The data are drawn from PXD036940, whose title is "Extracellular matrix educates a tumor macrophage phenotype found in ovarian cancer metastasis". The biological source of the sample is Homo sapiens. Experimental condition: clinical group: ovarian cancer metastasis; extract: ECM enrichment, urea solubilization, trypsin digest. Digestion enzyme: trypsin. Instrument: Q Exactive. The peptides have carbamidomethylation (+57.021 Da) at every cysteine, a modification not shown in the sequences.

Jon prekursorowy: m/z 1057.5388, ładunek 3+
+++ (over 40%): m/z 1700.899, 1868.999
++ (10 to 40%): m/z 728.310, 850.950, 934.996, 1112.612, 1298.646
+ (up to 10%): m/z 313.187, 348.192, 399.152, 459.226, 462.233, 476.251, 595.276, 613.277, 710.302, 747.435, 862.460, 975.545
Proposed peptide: QAIYVPADDLTDPAPATTFAHLDATTVLSR [90%]
Chemical formula: C141H220N36O47
Explained intensity: 93%
Bonds covered: 9 of 29
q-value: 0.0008
From protein: ATP synthase F(1) complex subunit beta, mitochondrial (ATP5F1B, P06576)
Protein positions: 358-387
Taxon: Homo sapiens
Measured neutral mass: 3169.595 Da
Specificity: one end was not made by the enzyme
Order not shown by the fragments: Q1-I3, V5-D12, P13-A14, P15-A20, A24-T25, T26-R30
Fragment ions:
* 1868.999 = y18
* 1700.899 = y16
* 934.996 = y18++
* 1298.646 = b25++
* 850.950 = y16++
* 1112.612 = y10
* 747.435 = y7
* 862.460 = y8
* 975.545 = y9
* 476.251 = b4
* 313.187 = b3
* 399.152 = int PADD
* 459.226 = b4-NH3
* 348.192 = int AIY